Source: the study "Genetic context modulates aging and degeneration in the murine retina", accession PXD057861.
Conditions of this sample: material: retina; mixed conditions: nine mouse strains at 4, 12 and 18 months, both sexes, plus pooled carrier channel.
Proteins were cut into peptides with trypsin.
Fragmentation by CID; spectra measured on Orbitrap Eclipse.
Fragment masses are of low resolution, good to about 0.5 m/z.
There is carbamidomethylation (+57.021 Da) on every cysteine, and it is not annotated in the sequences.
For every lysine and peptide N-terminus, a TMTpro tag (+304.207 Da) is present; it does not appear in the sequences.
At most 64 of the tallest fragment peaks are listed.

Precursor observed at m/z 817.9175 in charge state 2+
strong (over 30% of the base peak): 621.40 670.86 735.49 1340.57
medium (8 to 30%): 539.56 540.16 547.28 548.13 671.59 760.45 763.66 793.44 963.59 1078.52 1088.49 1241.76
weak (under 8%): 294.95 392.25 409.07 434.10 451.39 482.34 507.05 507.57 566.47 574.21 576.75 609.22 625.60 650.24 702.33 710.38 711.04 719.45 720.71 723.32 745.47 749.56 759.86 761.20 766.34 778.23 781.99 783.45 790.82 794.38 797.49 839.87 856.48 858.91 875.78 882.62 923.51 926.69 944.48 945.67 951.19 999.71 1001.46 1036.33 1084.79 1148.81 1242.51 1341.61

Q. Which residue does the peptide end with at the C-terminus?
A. Phenylalanine (F)

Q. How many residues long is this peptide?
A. Number of residues: 11.

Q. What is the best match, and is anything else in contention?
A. ELPTAFDYVEF, 0.99

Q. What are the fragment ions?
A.
mz,ion
294.95,y2
1088.49,y9
547.28,b2
745.47,b4
963.59,b6
1078.52,b7
1241.76,b8
1340.57,b9
540.16,y4-NH3
1341.61,b9 iso1

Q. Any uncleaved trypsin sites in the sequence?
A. There are none.